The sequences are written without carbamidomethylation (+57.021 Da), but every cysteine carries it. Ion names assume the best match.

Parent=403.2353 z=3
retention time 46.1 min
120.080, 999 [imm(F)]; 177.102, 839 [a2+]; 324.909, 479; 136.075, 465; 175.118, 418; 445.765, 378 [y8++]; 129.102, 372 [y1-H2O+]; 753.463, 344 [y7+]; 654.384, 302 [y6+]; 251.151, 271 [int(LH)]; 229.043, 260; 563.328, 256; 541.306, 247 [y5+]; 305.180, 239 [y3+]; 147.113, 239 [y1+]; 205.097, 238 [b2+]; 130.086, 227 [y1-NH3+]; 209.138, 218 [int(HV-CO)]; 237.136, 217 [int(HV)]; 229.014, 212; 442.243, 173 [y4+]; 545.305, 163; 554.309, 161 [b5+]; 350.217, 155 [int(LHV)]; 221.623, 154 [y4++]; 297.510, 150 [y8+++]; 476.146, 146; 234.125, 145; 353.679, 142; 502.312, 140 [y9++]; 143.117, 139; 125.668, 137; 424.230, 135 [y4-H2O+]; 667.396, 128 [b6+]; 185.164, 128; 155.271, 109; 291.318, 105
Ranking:
#1 GFLHVIVHSAK - 99%
Chemical formula: C57H90N16O13 | Theoretical neutral mass: 1206.6873 Da | Mass error: -2.7 ppm | Backbone bonds with an ion: 8 of 10 | Source protein: Active breakpoint cluster region-related protein (ABR, Q12979) | Cleavage: one end was not made by the enzyme | Residues the ladder does not order: G1-F2, S9-A10

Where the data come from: The sample was taken from Homo sapiens. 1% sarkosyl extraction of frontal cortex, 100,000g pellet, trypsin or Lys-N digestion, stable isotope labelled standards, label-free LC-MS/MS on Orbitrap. Recorded for this sample: material: frontal cortex; clinical group: Alzheimer's disease. Digestion: trypsin. Spectra were acquired by HCD fragmentation; the instrument was Orbitrap Eclipse.